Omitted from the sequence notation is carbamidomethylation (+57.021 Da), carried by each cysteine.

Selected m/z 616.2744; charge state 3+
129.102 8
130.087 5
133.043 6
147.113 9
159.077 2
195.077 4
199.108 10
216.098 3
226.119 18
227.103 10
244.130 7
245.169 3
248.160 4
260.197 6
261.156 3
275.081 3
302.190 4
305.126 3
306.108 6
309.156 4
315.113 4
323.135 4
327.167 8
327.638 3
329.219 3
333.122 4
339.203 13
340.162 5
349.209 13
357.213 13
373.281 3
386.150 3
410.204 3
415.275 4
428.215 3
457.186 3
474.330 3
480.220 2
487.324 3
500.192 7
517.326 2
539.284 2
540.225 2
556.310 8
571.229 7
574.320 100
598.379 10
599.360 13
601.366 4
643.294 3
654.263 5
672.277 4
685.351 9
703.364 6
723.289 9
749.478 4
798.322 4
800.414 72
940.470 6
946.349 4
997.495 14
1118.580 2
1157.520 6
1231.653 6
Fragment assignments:
  147.113 y1 +K
  248.160 y2 +T
  349.209 y3 +T
  574.320 y5 +PQ
  703.364 y6 +E
  800.414 y7 +P
  340.162 b3 +NPQ
  500.192 b4 +C
  571.229 b5 +A
  672.277 b6 +T
  946.349 b9 +CGG
  129.102 y1-H2O
  130.087 y1-NH3
  556.310 y5-H2O
  685.351 y6-H2O
  940.470 y9-H2O
  997.495 y10-H2O
  1157.520 y11-H2O
  195.077 b2-NH3
  323.135 b3-NH3
  654.263 b6-H2O
  159.077 internal-GT
  199.108 internal-TP
  216.098 internal-GGT
  226.119 internal-PQ
  227.103 internal-PE
  275.081 internal-CGG
  309.156 internal-PQT-H2O
  315.113 internal-CAT-H2O
  327.167 internal-PQT
  333.122 internal-CAT
  386.150 internal-PQC
  428.215 internal-PQTT
  457.186 internal-PQCA
  133.043 immonium C(cam)
Putative IDs: {"NPQCATCGGTPEPQTTK": "99%"}
Modifications: only the fixed ones
Precursor mass error: +1.5 ppm
Share of listed intensity explained: 72%
Bonds covered: 11 of 16
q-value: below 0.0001
Source protein: Methionine--tRNA ligase (metG, A0A0B7GWC0)
Position in protein: 169-185
Order taken from the database: N1-Q3, C7-G9, P13-Q14

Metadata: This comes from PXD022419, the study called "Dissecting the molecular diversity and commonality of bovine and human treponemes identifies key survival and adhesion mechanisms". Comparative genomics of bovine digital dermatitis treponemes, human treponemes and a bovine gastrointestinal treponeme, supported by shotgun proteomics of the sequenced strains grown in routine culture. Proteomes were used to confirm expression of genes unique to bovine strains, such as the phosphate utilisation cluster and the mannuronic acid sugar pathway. Enzyme: trypsin. Instrument | Q Exactive.